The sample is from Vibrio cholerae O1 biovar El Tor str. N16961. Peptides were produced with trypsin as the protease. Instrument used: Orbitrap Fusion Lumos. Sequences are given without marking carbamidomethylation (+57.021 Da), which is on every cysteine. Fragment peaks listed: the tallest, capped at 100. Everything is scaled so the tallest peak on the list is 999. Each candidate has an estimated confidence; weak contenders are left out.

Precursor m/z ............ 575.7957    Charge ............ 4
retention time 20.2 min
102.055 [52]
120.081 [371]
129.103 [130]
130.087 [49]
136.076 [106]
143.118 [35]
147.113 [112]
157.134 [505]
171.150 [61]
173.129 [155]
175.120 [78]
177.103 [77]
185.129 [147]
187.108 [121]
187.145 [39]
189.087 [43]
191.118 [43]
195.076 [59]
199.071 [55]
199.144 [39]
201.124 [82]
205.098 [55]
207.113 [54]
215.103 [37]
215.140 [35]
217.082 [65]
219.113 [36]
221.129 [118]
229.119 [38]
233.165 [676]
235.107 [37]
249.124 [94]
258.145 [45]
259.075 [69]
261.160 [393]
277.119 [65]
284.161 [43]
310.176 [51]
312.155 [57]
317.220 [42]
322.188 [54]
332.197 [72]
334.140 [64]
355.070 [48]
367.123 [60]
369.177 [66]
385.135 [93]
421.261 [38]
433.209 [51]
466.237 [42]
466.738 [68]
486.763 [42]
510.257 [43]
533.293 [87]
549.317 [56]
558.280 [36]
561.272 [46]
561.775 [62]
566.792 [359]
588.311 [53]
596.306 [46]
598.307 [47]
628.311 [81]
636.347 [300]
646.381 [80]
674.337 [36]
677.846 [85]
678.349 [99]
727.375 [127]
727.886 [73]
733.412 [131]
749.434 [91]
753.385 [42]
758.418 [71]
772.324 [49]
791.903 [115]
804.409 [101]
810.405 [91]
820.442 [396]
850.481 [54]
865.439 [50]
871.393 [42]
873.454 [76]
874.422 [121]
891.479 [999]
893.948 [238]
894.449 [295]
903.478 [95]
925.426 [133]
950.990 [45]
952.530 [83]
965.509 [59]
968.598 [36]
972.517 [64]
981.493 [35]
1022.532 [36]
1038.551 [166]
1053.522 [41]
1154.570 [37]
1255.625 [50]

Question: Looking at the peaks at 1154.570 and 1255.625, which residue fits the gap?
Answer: The observed gap, 101.055, agrees with the residue mass of threonine (T), 101.048.

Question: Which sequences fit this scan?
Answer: AIESIGFEVVTTKDGKDAYEK
Estimated confidence: confident

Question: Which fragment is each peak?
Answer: 157.134 a2, 120.081 F immonium, 894.449 y16 2+ M+1, 893.948 y16 2+, 185.129 b2, 925.426 y8, 129.103 y1-H2O, 727.375 y13 2+, 791.903 y14 2+, 147.113 y1, 136.076 Y immonium, 678.349 y12 2+ M+1, 810.405 y7, 677.846 y12 2+, 628.311 y11 2+, 334.140 int. GFE, 102.055 E immonium, 433.209 int. GFEV, 865.439 y15 2+, 1255.625 y11, 130.087 y1-NH3, 596.306 y16 3+, 258.145 y2-H2O, 510.257 y4, 753.385 y6, 1053.522 y9, 1154.570 y10
Probable second peptide in the scan: LFASSLSEVAK, charge 2, m/z 576.32; its peaks: 261.160 b2, 317.220 y3, 332.197 b3, 533.293 y5, 646.381 y6, 733.412 y7, 820.442 y8, 891.479 y9, 1038.551 y10